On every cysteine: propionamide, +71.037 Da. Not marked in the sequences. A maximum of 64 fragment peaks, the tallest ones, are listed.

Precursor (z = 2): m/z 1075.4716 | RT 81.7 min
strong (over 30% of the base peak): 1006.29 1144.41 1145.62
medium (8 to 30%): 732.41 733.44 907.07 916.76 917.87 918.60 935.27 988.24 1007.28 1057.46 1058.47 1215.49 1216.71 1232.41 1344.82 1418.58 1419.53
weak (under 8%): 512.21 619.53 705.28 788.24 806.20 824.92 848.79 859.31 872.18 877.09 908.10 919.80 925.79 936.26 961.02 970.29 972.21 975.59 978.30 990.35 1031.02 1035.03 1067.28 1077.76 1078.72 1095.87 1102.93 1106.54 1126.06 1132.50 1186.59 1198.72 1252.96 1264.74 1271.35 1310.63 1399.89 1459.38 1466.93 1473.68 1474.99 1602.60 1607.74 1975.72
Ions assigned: 732.41: y6, 918.60: y7, 1144.41: y9, 1215.49: y10, 1344.82: y11, 1473.68: y12, 1602.60: y13, 925.79: y15²⁺, 975.59: y16²⁺, 806.20: b7, 935.27: b8, 1006.29: b9, 1232.41: b11, 1418.58: b12, 1975.72: b17, 916.76: y15-H2O²⁺, 788.24: b7-H2O, 988.24: b9-H2O, 978.30: a9, 919.80: y7 isotope, 936.26: b8 isotope, 1007.28: b9 isotope, 1419.53: b12 isotope
Best match: EAVFTEEEAPEWGNQEER
Confidence in the match: confident
Calculated mass: 2148.9236 Da; Mass error: +2.3 ppm; Share of listed intensity explained: 63%; Bonds covered: 10 of 17; Source protein: Acetyl-CoA synthase subunit delta (CPZ25_018690, A0A4P9CEB2); Taxon: Eubacterium maltosivorans; Order taken from the database: E1-A2, F4-T5, P10-E11, G13-E17

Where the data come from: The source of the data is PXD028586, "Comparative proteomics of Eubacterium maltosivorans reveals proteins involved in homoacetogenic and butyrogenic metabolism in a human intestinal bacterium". Sampled organism(s): Eubacterium maltosivorans. Sample conditions: material: cells; time: late exponential phase. Cleaved with trypsin. Instrument: LTQ Orbitrap (fragmentation by CID). MS2 resolution: low (0.5 m/z tolerance).